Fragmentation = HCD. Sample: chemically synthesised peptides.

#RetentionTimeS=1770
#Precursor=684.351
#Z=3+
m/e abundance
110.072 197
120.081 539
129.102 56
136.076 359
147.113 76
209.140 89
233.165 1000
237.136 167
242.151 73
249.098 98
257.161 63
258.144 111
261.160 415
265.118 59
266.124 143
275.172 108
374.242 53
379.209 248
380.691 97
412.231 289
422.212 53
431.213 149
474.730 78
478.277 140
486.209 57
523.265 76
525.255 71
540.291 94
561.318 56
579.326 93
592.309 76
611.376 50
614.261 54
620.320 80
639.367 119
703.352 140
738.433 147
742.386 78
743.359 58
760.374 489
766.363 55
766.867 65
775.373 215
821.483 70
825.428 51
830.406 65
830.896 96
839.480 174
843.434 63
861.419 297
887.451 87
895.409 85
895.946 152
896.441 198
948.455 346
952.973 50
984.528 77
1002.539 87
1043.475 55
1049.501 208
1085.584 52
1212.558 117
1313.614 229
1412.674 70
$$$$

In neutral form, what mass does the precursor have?
That works out to 2050.031 Da: (m/z − 1.00728) × 3.

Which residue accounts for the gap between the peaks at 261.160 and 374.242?
Gap: 113.082 | Match: leucine or isoleucine (L/I) | Residue mass: 113.084

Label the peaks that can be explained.
a2 233.165, imm(F) 120.081, y6 760.374, b2 261.160, imm(Y) 136.076, y8 948.455, y7 861.419, y3 412.231, internal LQH 379.209, y11 1313.614, y13^2 775.373, y9 1049.501, y15^2+i 896.441, imm(H) 110.072, b7 839.480, internal HV 237.136, y15^2 895.946, y7^2 431.213, b6 738.433, internal QH 266.124, internal LQHV 478.277, y5 703.352, b5 639.367, y10 1212.558, y2-NH3 258.144, y2 275.172, y6^2 380.691, y14-NH3^2 830.896, y4 540.291, internal HV-CO 209.140, b8 1002.539, y8^2 474.730, b8-H2O 984.528, y1 147.113, y4-NH3 523.265, internal LQ 242.151, y9^2 525.255, y12 1412.674, y13-NH3^2 766.867, y14-H2O^2 830.406, y2-H2O 257.161, internal TY 265.118, internal GYQH 486.209, y1-H2O 129.102, y13-H2O^2 766.363, b3 374.242, y7-H2O^2 422.212, b9-H2O 1085.584, b16^2 952.973

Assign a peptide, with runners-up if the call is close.
FILQHVTYTSTGYQHQK
Conf.: 99%
Lower-ranked matches: none

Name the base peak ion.
The ion a2 gives the peak at m/z 233.165; it corresponds to the first 2 residues (FI), charge 1+, minus CO.

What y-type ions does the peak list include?
y1, y2, y3, y4, y5, y6, y7, y8, y9, y10, y11, y12, y13 and y15.

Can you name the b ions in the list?
b2, b3, b5, b6, b7, b8 and b16.